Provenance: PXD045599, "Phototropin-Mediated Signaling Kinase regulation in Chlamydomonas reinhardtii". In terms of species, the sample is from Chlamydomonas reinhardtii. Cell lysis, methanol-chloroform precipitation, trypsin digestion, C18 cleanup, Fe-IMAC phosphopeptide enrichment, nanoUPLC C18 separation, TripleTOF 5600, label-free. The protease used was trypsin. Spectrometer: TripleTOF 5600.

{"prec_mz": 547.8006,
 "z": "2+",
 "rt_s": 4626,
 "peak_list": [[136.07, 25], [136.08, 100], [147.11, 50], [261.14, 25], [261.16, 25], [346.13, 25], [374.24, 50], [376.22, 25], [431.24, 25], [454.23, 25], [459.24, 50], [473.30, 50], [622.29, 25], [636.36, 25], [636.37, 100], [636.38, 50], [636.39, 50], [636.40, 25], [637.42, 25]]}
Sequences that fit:
1) [-17.0265]-QAYLYVINK (prob. 99%)
Calculated monoisotopic mass: 1093.5808 Da | Precursor mass error: +5.3 ppm | Cleavages seen: 5 of 8 | Protein: ATP synthase subunit b, chloroplastic (atpF, Q8HTL5) | Location: 135-143 | Taxon: Chlamydomonas reinhardtii
Peak annotations: imm. Y = 136.08, y1 = 147.11, y2 = 261.16, y3 = 374.24, LYV internal = 376.22, y4 = 473.30, b5 = 622.29, y5 = 636.37